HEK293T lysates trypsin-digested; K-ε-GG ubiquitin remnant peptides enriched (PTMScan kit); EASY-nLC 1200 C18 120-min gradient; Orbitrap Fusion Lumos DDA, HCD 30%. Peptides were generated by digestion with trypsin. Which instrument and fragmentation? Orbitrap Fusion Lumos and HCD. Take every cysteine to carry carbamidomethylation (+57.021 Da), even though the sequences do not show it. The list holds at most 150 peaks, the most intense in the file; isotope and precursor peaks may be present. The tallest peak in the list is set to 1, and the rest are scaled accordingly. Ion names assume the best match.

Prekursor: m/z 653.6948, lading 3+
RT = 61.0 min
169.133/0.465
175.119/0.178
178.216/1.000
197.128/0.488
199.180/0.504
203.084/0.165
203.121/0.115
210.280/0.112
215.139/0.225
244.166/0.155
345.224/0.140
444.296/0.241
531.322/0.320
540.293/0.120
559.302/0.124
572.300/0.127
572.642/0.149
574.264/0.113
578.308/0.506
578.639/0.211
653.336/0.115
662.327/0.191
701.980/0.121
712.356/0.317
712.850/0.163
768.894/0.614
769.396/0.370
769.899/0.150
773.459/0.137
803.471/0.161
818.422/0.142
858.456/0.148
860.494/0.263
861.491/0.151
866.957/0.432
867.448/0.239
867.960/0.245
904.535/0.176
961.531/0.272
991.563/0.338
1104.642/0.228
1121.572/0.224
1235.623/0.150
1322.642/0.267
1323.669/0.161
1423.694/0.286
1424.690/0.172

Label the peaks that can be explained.
169.133 (int(PV-CO)) | 175.119 (y1) | 197.128 (int(PV)) | 199.180 (a2) | 215.139 (int(IT)) | 345.224 (y3) | 444.296 (y4) | 531.322 (y5) | 578.308 (y15+++) | 578.639 (y15+++ isotope) | 712.356 (y12++) | 768.894 (y13++) | 769.396 (y13++ isotope) | 769.899 (y13++ 2nd isotope) | 773.459 (y6) | 818.422 (y14++) | 858.456 (y15-NH3++) | 860.494 (y7) | 861.491 (y7 isotope) | 866.957 (y15++) | 961.531 (y8) | 1121.572 (y9) | 1235.623 (y10) | 1322.642 (y11) | 1423.694 (y12) | 1424.690 (y12 isotope)

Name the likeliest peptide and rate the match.
LIPVITSNCTSK(gg)SVAVR
Match confidence: near certain